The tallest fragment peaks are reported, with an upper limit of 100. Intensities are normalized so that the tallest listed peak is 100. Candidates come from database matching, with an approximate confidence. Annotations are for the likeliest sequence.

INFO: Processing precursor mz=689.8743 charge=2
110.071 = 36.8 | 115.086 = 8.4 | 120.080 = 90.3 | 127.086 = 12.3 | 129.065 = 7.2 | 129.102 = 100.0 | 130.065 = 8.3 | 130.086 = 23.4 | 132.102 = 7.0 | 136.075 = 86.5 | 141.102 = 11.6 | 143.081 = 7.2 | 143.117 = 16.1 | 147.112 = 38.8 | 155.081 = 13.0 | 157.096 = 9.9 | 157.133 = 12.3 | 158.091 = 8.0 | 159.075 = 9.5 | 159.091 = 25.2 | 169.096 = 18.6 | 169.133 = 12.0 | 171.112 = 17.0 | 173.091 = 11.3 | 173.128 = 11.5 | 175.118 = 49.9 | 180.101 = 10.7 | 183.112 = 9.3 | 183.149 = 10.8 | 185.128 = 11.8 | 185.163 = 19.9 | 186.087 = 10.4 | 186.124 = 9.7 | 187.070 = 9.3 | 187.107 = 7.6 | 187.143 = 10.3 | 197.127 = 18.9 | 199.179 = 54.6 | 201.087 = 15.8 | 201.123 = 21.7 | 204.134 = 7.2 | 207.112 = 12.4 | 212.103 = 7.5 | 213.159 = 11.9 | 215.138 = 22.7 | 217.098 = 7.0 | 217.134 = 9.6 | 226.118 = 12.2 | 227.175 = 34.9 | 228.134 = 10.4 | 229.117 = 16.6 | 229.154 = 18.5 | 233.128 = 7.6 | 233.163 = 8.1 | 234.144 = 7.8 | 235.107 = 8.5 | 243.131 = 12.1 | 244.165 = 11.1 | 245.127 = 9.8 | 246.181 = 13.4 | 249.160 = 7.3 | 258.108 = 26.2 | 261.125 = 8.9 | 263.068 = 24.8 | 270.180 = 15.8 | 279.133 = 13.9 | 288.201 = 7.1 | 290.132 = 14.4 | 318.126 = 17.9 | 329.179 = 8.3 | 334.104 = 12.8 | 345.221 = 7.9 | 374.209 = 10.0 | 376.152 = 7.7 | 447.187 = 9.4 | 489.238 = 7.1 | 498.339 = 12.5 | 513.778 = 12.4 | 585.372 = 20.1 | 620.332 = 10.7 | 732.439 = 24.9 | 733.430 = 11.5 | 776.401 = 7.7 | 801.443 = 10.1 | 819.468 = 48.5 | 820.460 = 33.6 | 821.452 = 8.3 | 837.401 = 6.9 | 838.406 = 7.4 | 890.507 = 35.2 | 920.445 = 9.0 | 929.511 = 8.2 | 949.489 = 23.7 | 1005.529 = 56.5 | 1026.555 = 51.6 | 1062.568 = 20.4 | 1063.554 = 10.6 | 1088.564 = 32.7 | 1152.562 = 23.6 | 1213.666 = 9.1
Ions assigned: 120.080 -> immonium F; 1005.529 -> y(9); 199.179 -> a(2); 175.118 -> y(1); 819.468 -> y(7); 890.507 -> y(8); 227.175 -> b(2); 1088.564 -> y(10)-64; 732.439 -> y(6); 1152.562 -> y(10); 585.372 -> y(5); 334.104 -> internal M[Oxidation]DA; 498.339 -> y(4); 374.209 -> b(3); 447.187 -> internal IM[Oxidation]DA; 158.091 -> y(1)-17; 376.152 -> internal IM[Oxidation]D; 489.238 -> b(4); 288.201 -> y(2)
Shortlist: {"IIM[Oxidation]DASFSPILR": "99%"}
Modifications: oxidation on M3; Elemental formula: C62H103N15O18S; Backbone bonds with an ion: 9 of 11; Precursor neutral mass: 1377.734 Da

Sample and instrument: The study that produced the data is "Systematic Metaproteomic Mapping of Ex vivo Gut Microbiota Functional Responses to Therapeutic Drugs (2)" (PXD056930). The sample: organism: human gut metagenome; material: feces (ex vivo cultured gut microbiota). The protease here was trypsin. The mass spectrometer used was Orbitrap Exploris 480, with HCD as the fragmentation method.